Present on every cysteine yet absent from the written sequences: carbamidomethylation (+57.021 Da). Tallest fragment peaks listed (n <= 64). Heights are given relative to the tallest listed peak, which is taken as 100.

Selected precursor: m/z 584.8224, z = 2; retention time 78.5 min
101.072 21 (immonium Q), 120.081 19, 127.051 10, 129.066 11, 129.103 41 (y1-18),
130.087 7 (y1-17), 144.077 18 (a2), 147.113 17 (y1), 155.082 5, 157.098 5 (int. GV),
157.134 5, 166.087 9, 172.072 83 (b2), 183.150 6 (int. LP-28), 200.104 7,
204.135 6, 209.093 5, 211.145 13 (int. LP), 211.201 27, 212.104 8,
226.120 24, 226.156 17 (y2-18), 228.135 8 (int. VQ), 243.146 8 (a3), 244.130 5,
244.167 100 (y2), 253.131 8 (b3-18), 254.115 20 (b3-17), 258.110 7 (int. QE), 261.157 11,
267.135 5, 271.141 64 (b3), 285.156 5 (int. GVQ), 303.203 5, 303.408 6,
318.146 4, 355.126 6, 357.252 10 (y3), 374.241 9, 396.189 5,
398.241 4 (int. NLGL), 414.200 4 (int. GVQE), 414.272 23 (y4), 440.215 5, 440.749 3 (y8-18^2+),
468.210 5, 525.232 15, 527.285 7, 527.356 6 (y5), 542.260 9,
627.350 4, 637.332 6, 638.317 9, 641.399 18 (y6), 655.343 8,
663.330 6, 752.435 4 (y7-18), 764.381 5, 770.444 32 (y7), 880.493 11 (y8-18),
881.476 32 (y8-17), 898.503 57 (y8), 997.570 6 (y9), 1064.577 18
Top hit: NGVQENLGLPK
Probability: 99%
Close rivals: nothing close
Modified residues: none | Chemical formula: C50H85N15O17 | Theoretical neutral mass: 1167.6248 Da | Mass error: +4.7 ppm | Backbone bonds with an ion: 9 of 10 | Organism: Drosophila melanogaster | Residues the ladder does not order: N1-G2

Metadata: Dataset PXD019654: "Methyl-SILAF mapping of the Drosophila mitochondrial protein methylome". Origin (species): Drosophila melanogaster. The digesting enzyme was trypsin. For these spectra the fragmentation method was HCD.